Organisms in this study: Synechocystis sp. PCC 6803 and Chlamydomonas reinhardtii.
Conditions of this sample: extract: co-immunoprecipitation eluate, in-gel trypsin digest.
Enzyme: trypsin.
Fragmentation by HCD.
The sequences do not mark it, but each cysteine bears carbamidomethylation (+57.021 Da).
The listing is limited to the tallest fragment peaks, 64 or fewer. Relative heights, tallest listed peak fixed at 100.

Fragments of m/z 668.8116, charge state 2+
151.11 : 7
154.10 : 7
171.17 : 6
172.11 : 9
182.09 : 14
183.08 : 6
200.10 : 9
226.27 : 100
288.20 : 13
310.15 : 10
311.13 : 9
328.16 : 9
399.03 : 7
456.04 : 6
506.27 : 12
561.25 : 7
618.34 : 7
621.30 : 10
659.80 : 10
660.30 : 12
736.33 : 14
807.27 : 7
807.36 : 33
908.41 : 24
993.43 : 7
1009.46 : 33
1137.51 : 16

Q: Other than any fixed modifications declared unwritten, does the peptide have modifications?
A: Yes (dioxidation on W9).

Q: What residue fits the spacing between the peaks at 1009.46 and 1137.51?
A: With a residue mass of 128.06, glutamine (Q) matches the gap of 128.05.

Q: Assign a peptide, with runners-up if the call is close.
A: QAQTTADDW[Dioxidation]LR (prob. 90%)

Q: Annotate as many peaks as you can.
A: 807.36 -> y6; 1009.46 -> y8; 908.41 -> y7; 1137.51 -> y9; 736.33 -> y5; 182.09 -> b2-H2O; 288.20 -> y2; 660.30 -> precursor-NH3++; 506.27 -> y3; 310.15 -> b3-H2O; 621.30 -> y4; 659.80 -> precursor-H2O++; 200.10 -> b2; 328.16 -> b3; 172.11 -> a2; 311.13 -> b3-NH3; 183.08 -> b2-NH3

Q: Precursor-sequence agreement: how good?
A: The deviation from the calculated m/z of 668.8100 is +2.3 ppm.